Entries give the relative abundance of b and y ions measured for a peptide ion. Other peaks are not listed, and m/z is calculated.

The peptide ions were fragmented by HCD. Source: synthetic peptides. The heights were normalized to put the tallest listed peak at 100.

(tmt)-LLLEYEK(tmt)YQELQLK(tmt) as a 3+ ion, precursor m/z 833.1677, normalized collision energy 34
343.254:100.0 b1 / 376.276:95.0 y1 / 884.500:94.0 b10++ / 456.338:86.0 b2 / 819.979:76.0 b9++ / 754.466:70.0 y8++ /
489.360:65.0 y2 / 1078.124:61.0 y13++ / 674.418:60.0 b7++ / 730.502:57.0 y4 / 698.465:56.0 b4 / 617.418:54.0 y3 /
755.950:53.0 b8++ / 900.519:53.0 y10++ / 965.040:50.0 y11++ / 569.422:48.0 b3 / 1021.582:48.0 y12++ / 1005.072:45.0 b12++ /
941.042:41.0 b11++ / 859.545:38.0 y5 / 818.987:31.0 y9++ / 990.571:26.0 b6 / 987.604:21.0 y6 / 1061.614:19.0 b13++ /
861.528:17.0 b5 / 1150.667:17.0 y7

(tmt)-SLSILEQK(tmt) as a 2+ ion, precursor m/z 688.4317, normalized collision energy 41
517.318:100.0 b3 / 317.202:62.0 b1 / 630.402:57.0 b4 / 376.276:40.0 y1 / 430.286:39.0 b2 / 504.334:36.0 y2 /
743.486:33.0 b5 / 746.461:31.0 y4 / 633.377:30.0 y3 / 872.529:25.0 b6 / 946.577:13.0 y6 / 859.545:9.0 y5 /
1000.588:6.0 b7 / 1059.661:6.0 y7

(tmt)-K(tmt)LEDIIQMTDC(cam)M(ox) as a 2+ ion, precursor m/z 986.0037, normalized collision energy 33
649.908:100.0 b7++ / 326.084:54.0 y2 / 585.879:43.0 b6++ / 944.582:42.0 b4 / 823.465:40.0 b10++ / 1170.750:28.0 b6 /
1057.666:24.0 b5 / 715.428:22.0 b8++ / 1298.808:20.0 b7 / 166.053:16.0 y1 / 441.111:13.0 y3 / 587.428:13.0 b1 /
542.159:12.0 y4 / 765.952:11.0 b9++ / 673.199:7.0 y5 / 829.555:7.0 b3 / 1429.849:7.0 b8 / 903.481:6.0 b11++ /
700.512:5.0 b2 / 1645.923:4.0 b10 / 801.258:3.0 y6 / 1530.897:2.0 b9

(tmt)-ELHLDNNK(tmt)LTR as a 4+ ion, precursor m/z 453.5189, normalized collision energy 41
359.213:100.0 b1 / 472.297:93.6 b2 / 175.119:27.7 y1 / 487.801:26.6 y6++ / 545.314:26.6 y7++ / 609.356:22.3 b3 /
305.182:18.1 b3++ / 601.856:18.1 y8++ / 419.237:8.5 b5++ / 276.167:5.3 y2 / 389.251:5.3 y3 / 430.779:5.3 y5++ /
476.258:4.3 b6++ / 361.724:3.2 b4++ / 447.260:3.2 y9+++ / 373.758:2.1 y4++ / 474.942:2.1 b8+++ / 546.319:2.1 b10+++

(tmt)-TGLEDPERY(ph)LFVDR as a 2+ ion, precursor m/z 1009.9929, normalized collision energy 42
745.393:100.0 b5 / 175.119:88.0 y1 / 388.239:32.0 b2 / 630.366:28.0 b4 / 331.218:22.0 b1 / 637.800:20.0 y9++ /
501.323:19.0 b3 / 290.146:14.0 y2 / 536.283:9.0 y4 / 389.214:7.0 y3 / 649.367:7.0 y5 / 971.488:6.0 b7 /
892.396:5.0 y6 / 1274.593:5.0 y9 / 564.298:4.0 b8++ / 685.813:3.0 b9++ / 524.752:2.0 y7++ / 742.355:2.0 b10++ /
815.889:2.0 b11++ / 816.377:2.0 y12++

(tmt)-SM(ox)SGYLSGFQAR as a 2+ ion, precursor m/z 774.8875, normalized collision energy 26
175.119:100.0 y1 / 317.202:66.7 b1 / 998.505:66.7 y9 / 665.337:33.3 y6 / 771.354:33.3 b5 / 884.439:33.3 b6 /
1028.492:33.3 b8 / 1085.537:33.3 y10

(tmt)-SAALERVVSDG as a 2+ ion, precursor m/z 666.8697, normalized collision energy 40
572.361:100.0 b4 / 459.276:80.0 b3 / 629.354:64.0 b10++ / 429.256:55.0 b6++ / 701.403:38.0 b5 / 317.202:34.0 b1 /
388.239:32.0 b2 / 632.336:24.0 y6 / 478.790:14.0 b7++ / 278.098:12.0 y3 / 571.840:11.0 b9++ / 1016.537:11.0 y10 /
191.066:10.0 y2 / 945.500:10.0 y9 / 528.324:7.0 b8++ / 761.379:6.0 y7 / 874.463:6.0 y8